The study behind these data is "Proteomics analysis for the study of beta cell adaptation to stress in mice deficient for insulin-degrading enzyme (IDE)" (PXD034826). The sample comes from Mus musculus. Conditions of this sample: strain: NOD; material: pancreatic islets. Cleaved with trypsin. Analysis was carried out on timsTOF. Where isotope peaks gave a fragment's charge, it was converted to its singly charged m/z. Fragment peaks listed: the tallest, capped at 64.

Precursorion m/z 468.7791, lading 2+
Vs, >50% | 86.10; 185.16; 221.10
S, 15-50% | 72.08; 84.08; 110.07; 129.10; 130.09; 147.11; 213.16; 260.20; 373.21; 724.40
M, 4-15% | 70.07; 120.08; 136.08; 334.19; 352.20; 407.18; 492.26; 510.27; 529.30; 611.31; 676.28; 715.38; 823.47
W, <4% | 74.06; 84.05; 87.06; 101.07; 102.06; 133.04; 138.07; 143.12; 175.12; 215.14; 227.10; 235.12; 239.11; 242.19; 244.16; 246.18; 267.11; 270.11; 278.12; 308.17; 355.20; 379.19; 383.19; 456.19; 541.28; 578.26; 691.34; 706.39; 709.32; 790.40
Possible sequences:
1. LVLTHPEK, probability 99%
Formula: C43H73N11O12; Theoretical neutral mass: 935.5440 Da; Precursor mass error: -0.4 ppm; Explained intensity: 85%; Bonds covered: 6 of 7; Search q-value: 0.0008; Neutral mass: 935.544 Da; Residues the ladder does not order: P6-E7
Identified fragments: 147.11 [y1+], 373.21 [y3+], 510.27 [y4+], 611.31 [y5+], 724.40 [y6+], 823.47 [y7+], 213.16 [b2+], 129.10 [y1-H2O+], 130.09 [y1-NH3+], 355.20 [y3-H2O+], 492.26 [y4-H2O+], 706.39 [y6-H2O+], 185.16 [a2+], 215.14 [internal LT], 221.10 [internal TH-H2O], 227.10 [internal PE], 235.12 [internal HP], 239.11 [internal TH], 334.19 [internal LTH-H2O], 352.20 [internal LTH], 70.07 [immonium P], 72.08 [immonium V], 74.06 [immonium T], 84.05 [immonium E-H2O], 84.08 [immonium K-NH3], 86.10 [immonium L/I], 102.06 [immonium E], 110.07 [immonium H]